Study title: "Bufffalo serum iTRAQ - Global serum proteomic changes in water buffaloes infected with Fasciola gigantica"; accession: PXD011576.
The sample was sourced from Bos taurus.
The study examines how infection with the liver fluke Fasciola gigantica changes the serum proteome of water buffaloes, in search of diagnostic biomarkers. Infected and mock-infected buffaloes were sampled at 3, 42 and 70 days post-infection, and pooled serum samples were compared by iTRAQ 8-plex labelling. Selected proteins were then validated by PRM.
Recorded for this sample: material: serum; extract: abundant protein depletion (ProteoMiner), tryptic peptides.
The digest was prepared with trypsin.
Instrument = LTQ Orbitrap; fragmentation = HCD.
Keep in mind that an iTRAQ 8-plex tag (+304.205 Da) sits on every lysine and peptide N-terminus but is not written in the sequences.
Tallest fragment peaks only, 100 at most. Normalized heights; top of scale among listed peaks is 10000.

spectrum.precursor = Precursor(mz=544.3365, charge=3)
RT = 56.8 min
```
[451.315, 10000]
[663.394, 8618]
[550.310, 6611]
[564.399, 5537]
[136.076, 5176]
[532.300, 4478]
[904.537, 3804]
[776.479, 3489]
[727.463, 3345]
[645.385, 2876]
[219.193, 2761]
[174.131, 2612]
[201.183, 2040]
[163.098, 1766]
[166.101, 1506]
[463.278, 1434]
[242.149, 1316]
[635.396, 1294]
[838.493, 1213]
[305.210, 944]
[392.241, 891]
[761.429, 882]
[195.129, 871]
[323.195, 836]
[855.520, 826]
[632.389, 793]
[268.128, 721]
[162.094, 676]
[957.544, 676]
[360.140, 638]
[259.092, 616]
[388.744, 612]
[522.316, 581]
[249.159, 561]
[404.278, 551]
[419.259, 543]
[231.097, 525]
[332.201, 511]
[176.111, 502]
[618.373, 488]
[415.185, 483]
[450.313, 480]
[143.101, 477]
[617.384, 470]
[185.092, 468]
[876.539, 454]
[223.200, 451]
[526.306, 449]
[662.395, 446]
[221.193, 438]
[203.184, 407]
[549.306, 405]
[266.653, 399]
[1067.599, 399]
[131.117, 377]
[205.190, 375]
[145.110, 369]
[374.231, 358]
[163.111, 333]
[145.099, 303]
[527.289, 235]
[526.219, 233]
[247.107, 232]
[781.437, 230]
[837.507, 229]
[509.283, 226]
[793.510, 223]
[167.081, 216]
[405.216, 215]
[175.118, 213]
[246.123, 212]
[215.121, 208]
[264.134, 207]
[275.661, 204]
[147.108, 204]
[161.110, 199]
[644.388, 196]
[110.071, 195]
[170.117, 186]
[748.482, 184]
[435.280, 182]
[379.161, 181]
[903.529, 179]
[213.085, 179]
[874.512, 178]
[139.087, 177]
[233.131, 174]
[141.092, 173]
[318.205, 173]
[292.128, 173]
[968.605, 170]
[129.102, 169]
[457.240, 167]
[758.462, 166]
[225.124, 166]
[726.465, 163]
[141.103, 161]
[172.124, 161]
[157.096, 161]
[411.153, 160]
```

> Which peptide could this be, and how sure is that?
SASILQYLK
Probability: 99%
Alternative assignments: none

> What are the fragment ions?
y1 451.32
y2 564.40
y3 727.46
y4 855.52
y5 968.61
b1 392.24
b2 463.28
b3 550.31
b4 663.39
b5 776.48
b6 904.54
b7 1067.60
y4-H2O 837.51
y4-NH3 838.49
b3-H2O 532.30
b4-H2O 645.39
b5-H2O 758.46
a2 435.28
a3 522.32
a4 635.40
a5 748.48
a6 876.54
internal-LQ 242.15
internal-QY-CO 264.13
internal-QY 292.13
immonium Y 136.08
whole tag 305.21

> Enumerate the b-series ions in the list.
b1, b2, b3, b4, b5, b6 and b7.

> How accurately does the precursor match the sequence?
The m/z should be 544.3378 in theory, so the error is -2.4 ppm.